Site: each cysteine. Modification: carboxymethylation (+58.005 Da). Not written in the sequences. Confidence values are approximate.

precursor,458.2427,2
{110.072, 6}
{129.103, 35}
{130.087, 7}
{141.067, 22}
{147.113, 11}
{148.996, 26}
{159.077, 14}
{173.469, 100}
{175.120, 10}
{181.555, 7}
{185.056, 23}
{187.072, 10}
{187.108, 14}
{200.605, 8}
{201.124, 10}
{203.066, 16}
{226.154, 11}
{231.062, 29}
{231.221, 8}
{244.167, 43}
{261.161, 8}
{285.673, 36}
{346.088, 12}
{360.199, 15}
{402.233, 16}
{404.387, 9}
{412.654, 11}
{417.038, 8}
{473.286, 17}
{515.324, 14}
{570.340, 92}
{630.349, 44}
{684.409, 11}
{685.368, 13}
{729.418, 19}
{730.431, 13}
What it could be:
- ADVDLSAPK [0.99]
Modifications: none
Formula: C39H66N10O15
Monoisotopic mass: 914.4709 Da
Share of listed intensity explained: 30%
Backbone bonds with an ion: 6 of 8
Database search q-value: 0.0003
Precursor neutral mass: 914.471 Da
Marked peaks: 129.103 is y1-H2O, 130.087 is y1-NH3, 147.113 is y1, 159.077 is a2, 187.072 is b2, 226.154 is y2-H2O, 244.167 is y2, 402.233 is y4, 515.324 is y5, 630.349 is y6, 729.418 is y7

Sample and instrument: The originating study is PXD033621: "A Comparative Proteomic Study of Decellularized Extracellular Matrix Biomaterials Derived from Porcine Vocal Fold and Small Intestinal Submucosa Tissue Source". The sample was prepared from Sus scrofa. Sample details: material: vocal fold; treatment: native (not decellularized). The peptides come from proteins digested with trypsin. Data acquired on Orbitrap Fusion.